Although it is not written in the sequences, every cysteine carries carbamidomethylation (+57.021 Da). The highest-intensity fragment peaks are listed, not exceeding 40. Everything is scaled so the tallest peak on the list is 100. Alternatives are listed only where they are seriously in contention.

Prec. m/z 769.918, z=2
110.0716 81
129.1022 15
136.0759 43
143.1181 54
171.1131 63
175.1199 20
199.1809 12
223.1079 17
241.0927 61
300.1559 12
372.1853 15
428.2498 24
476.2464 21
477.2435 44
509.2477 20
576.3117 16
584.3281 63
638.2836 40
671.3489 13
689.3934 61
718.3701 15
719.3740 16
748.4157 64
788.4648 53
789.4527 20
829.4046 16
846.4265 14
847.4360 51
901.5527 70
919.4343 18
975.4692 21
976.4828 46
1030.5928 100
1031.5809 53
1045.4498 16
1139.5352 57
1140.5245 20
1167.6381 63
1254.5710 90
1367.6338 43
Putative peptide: (carb)-SQIHEIVLVGGSTR [fairly high, 90%]
Mods: carbamylation on the N-terminus
Chemical formula: C65H111N21O22
Calculated mass: 1537.8213 Da
Backbone bonds with an ion: 8 of 13
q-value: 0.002
Stretches of unproven order: S1-I3, G10-T13
Assignments: 1030.59: y10; 110.07: imm(H); 901.55: y9; 1167.64: y11; 584.33: y11^2; 241.09: b2-18; 689.39: y7; 788.46: y8; 477.24: y5; 638.28: b5; 175.12: y1; 509.25: b4; 576.31: y6; 372.19: b3

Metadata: Enzyme: trypsin. Spectra were acquired on Q Exactive.